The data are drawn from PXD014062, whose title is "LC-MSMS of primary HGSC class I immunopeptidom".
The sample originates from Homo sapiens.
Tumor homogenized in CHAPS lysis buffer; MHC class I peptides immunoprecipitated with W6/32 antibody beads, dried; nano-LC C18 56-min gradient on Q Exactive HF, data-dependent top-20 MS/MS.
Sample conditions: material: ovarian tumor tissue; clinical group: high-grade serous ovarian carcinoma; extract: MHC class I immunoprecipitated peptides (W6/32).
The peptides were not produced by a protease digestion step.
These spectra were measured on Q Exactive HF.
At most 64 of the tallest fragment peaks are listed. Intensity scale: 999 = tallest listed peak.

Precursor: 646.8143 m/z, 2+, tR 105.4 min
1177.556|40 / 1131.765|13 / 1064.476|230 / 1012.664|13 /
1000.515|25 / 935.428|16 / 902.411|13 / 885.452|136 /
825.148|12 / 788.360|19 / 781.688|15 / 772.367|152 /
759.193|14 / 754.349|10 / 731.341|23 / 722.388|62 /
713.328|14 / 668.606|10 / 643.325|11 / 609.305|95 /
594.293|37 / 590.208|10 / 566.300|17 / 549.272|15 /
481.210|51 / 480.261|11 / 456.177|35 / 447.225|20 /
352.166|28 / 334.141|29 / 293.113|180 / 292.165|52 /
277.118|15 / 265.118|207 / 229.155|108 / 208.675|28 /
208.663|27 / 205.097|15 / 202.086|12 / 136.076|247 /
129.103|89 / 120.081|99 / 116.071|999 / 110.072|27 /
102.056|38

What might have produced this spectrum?
YEYKFGFELP
Reliability: 0.99
Competing matches: none

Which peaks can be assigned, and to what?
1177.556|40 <b9> / 1131.765|13 <?> / 1064.476|230 <b8> / 1012.664|13 <?> /
1000.515|25 <y8> / 935.428|16 <b7> / 902.411|13 <?> / 885.452|136 <?> /
825.148|12 <?> / 788.360|19 <b6> / 781.688|15 <?> / 772.367|152 <?> /
759.193|14 <?> / 754.349|10 <?> / 731.341|23 <b5> / 722.388|62 <?> /
713.328|14 <b5-H2O> / 668.606|10 <?> / 643.325|11 <?> / 609.305|95 <?> /
594.293|37 <?> / 590.208|10 <?> / 566.300|17 <?> / 549.272|15 <?> /
481.210|51 <internal-FGFE> / 480.261|11 <internal-KFGF> / 456.177|35 <b3> / 447.225|20 <internal-GFEL> /
352.166|28 <internal-FGF> / 334.141|29 <internal-GFE> / 293.113|180 <b2> / 292.165|52 <internal-YK> /
277.118|15 <internal-FE> / 265.118|207 <a2> / 229.155|108 <y2> / 208.675|28 <?> /
208.663|27 <?> / 205.097|15 <internal-FG> / 202.086|12 <?> / 136.076|247 <imm(Y)> /
129.103|89 <?> / 120.081|99 <imm(F)> / 116.071|999 <y1> / 110.072|27 <?> /
102.056|38 <imm(E)>

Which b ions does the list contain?
b2, b3, b5, b6, b7, b8 and b9.

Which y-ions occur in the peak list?
y1, y2 and y8.